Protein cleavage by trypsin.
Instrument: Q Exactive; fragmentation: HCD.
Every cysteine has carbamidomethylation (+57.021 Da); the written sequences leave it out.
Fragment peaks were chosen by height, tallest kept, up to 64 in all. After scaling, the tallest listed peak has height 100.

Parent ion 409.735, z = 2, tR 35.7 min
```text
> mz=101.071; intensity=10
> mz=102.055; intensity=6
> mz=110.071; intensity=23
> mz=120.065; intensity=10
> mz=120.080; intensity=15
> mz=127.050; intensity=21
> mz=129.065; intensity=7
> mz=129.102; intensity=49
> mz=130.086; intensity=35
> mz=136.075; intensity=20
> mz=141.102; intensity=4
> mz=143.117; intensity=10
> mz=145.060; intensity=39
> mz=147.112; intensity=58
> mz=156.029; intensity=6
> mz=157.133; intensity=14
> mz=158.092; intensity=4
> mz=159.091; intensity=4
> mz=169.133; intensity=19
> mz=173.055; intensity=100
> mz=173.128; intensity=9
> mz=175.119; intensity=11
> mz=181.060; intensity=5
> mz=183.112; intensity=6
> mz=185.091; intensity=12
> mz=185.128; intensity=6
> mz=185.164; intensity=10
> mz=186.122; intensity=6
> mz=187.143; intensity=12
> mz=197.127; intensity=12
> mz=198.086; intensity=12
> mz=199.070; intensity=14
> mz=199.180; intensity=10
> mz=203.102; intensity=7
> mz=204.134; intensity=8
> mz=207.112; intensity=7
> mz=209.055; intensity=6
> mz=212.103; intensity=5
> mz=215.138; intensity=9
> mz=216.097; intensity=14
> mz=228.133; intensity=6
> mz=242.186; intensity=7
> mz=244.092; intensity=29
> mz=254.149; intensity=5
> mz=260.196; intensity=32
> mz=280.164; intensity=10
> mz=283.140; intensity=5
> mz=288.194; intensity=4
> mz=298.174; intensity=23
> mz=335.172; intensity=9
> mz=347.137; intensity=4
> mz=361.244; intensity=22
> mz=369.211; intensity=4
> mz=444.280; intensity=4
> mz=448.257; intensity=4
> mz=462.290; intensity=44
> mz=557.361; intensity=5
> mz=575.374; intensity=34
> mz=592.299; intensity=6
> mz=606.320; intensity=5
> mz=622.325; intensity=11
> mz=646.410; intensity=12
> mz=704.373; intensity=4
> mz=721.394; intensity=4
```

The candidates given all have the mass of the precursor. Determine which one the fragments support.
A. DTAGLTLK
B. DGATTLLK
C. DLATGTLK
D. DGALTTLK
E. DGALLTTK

D

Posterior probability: 0.99
Peaks accounted for: 101.071 (internal GA-CO) | 129.065 (internal GA) | 129.102 (y1-H2O) | 130.086 (y1-NH3) | 145.060 (a2) | 147.112 (y1) | 157.133 (internal AL-CO) | 173.055 (b2) | 185.091 (internal TT-H2O) | 185.128 (internal AL) | 187.143 (internal LT-CO) | 197.127 (internal LT-H2O) | 203.102 (internal TT) | 215.138 (internal LT) | 216.097 (a3) | 242.186 (y2-H2O) | 244.092 (b3) | 260.196 (y2) | 288.194 (y5^2) | 361.244 (y3) | 444.280 (y4-H2O) | 462.290 (y4) | 557.361 (y5-H2O) | 575.374 (y5) | 646.410 (y6)